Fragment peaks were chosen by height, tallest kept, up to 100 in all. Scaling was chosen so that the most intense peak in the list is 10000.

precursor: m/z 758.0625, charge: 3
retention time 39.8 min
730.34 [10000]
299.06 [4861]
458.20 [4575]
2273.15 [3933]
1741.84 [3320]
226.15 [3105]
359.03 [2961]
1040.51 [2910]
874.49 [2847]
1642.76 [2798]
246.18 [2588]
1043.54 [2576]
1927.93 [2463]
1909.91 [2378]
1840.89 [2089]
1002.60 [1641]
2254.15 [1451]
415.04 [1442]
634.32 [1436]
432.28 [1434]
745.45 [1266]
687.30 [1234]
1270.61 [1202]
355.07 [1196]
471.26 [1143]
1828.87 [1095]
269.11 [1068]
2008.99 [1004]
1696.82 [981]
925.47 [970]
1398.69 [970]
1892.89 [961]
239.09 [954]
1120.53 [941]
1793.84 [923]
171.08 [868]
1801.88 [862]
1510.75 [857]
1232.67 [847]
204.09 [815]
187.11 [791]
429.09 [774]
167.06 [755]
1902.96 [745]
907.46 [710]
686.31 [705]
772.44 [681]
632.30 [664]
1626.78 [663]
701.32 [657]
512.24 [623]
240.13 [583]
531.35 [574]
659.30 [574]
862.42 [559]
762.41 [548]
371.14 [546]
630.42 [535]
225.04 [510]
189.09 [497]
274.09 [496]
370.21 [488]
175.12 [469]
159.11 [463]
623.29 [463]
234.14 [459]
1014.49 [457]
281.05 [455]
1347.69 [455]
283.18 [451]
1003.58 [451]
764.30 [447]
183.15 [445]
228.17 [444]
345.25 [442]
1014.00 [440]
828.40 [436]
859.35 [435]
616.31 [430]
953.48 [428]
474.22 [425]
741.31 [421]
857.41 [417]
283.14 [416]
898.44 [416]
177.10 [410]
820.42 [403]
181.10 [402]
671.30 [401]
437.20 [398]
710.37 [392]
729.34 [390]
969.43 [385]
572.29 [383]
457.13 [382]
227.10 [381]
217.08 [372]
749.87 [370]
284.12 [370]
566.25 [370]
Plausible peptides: {"SGPKTYKYDTEKEDVVSVVK": "99%"}
Chemical formula: C101H162N24O35
Monoisotopic mass: 2271.1634 Da
Precursor mass error: +1.0 ppm
Explained intensity: 38%
Backbone bonds with an ion: 14 of 19
Protein's organism: Homo sapiens
Order not fixed by the main ion series: S1-K4, T10-E11, V19-K20
Fragment matches:
228.17  y2-H2O+
246.18  y2+
283.18  internal GPK
345.25  y3+
370.21  b4+
432.28  y4+
471.26  b5+
474.22  internal DTEK
512.24  b9-NH3++
531.35  y5+
616.31  b6-H2O+
630.42  y6+
634.32  b6+
745.45  y7+
762.41  b7+
862.42  b15-H2O++
874.49  y8+
907.46  b8-H2O+
925.47  b8+
1002.60  y9+
1014.00  b18++
1040.51  b9+
1232.67  y11+
1270.61  b11+
1347.69  y12+
1398.69  b12+
1510.75  y13+
1642.76  b14+
1741.84  b15+
1840.89  b16+
1902.96  y16+
1909.91  b17-H2O+
1927.93  b17+
2008.99  b18-H2O+

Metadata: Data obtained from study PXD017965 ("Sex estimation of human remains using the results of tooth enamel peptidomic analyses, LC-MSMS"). Source organism: Homo sapiens. Sample conditions: material: tooth enamel (archaeological remains). Was there a digestion step? No, the peptides were measured without protease treatment. MS/MS acquired on Q Exactive.